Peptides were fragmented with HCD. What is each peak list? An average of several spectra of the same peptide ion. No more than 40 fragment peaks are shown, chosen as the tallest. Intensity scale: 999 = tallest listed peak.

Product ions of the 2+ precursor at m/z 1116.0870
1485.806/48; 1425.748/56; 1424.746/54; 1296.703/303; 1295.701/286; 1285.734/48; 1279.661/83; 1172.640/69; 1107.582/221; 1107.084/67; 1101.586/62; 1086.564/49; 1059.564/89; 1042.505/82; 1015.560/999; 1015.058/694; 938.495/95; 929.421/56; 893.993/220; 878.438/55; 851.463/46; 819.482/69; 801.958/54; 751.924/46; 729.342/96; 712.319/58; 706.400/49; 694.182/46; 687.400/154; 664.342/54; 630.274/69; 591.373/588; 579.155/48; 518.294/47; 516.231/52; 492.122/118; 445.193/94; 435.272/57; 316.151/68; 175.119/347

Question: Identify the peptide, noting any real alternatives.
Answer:
  SDLEANVEALIQEIDFLRR [very strong]

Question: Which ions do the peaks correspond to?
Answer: 175.119: y1, 316.151: b3, 445.193: b4, 516.231: b5, 591.373: y4, 630.274: b6, 687.400: y11^2, 706.400: y5, 712.319: b7-NH3, 729.342: b7, 751.924: y12^2, 819.482: y6, 893.993: y15^2, 929.421: b9, 1015.058: y17^2, 1015.560: y17^2 iso1, 1042.505: b10, 1059.564: y8-NH3, 1107.084: precursor-H2O^2, 1107.582: precursor-NH3^2, 1172.640: y9-NH3, 1285.734: y10-NH3, 1485.806: y12-NH3

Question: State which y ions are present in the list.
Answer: y1, y4, y5, y6, y11, y12, y15 and y17.

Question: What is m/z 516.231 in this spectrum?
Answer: m/z 516.231 is labelled b5, which refers to the first 5 residues (SDLEA), charge 1+.

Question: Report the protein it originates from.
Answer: Keratin, type II cuticular Hb3 (KRT83, P78385), residues 228 to 246 (other genes whose proteins hold it: 2).